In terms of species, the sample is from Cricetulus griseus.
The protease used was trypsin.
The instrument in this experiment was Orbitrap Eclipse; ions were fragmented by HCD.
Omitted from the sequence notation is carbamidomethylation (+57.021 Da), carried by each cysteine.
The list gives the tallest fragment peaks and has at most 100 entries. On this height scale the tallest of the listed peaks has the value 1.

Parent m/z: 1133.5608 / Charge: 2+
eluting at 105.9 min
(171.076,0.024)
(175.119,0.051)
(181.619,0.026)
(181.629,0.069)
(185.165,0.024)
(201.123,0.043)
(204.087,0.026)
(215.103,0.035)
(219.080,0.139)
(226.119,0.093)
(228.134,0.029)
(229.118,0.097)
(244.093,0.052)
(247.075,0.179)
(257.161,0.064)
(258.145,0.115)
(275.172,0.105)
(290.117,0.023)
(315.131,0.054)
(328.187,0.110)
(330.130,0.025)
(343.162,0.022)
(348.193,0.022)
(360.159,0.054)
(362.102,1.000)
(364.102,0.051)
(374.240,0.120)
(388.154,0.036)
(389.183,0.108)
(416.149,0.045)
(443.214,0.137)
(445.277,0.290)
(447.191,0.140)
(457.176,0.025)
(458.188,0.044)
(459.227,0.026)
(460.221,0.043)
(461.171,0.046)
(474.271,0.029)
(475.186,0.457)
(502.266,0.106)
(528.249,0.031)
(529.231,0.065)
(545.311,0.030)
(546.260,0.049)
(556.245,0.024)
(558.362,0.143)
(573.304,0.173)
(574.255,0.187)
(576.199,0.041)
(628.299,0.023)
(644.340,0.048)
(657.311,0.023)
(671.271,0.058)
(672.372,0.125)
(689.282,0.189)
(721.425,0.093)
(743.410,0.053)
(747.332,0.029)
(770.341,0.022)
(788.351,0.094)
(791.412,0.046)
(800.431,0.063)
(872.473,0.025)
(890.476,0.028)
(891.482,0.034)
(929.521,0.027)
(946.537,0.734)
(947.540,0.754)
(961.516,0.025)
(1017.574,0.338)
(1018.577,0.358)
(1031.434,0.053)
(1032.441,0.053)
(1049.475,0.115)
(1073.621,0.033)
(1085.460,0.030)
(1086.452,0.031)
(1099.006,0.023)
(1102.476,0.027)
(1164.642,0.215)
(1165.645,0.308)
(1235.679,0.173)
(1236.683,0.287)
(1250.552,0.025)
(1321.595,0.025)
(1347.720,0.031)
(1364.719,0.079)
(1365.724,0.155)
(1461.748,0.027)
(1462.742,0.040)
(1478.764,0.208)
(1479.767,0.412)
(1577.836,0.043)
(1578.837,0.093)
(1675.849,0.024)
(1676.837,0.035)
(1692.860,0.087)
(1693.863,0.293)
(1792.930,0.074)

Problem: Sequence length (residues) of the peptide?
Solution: It contains 20 residues.

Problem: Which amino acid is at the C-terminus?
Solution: Lysine, written K.

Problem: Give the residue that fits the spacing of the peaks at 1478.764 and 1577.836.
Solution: It works out to 99.072, which fits valine (V) (residue mass 99.068).

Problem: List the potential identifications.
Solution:
- DMDLVDVNEAFAPQYLAVQK (confidence 99%)

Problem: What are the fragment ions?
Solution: 201.12 is internal DL-28, 215.10 is internal VD, 219.08 is a2, 226.12 is internal PQ, 228.13 is internal VQ, 229.12 is internal DL, 244.09 is internal NE, 247.08 is b2, 257.16 is y2-18, 258.15 is y2-17, 275.17 is y2, 315.13 is internal NEA, 328.19 is internal DLV, 343.16 is internal VNE, 348.19 is internal YLA, 360.16 is internal MDL, 362.10 is b3, 374.24 is y3, 389.18 is internal PQY, 443.21 is internal DLVD, 445.28 is y4, 447.19 is a4, 457.18 is b4-18, 458.19 is internal DVNE, 459.23 is internal MDLV, 460.22 is internal APQY, 475.19 is b4, 502.27 is internal PQYL, 546.26 is a5, 556.25 is b5-18, 558.36 is y5, 573.30 is internal PQYLA, 574.26 is b5, 671.27 is b6-18, 672.37 is internal PQYLAV, 689.28 is b6, 721.43 is y6, 770.34 is b7-18, 788.35 is b7, 946.54 is y8, 947.54 is y8 iso1, 1017.57 is y9, 1018.58 is y9 iso1, 1031.43 is b9, 1032.44 is b9 iso1, 1102.48 is b10, 1164.64 is y10, 1165.65 is y10 iso1, 1235.68 is y11, 1364.72 is y12, 1461.75 is y13-17, 1462.74 is y13-17 iso1, 1478.76 is y13, 1577.84 is y14, 1675.85 is y15-17, 1692.86 is y15

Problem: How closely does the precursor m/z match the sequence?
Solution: A theoretical m/z of 1133.5566 puts the error at +3.7 ppm.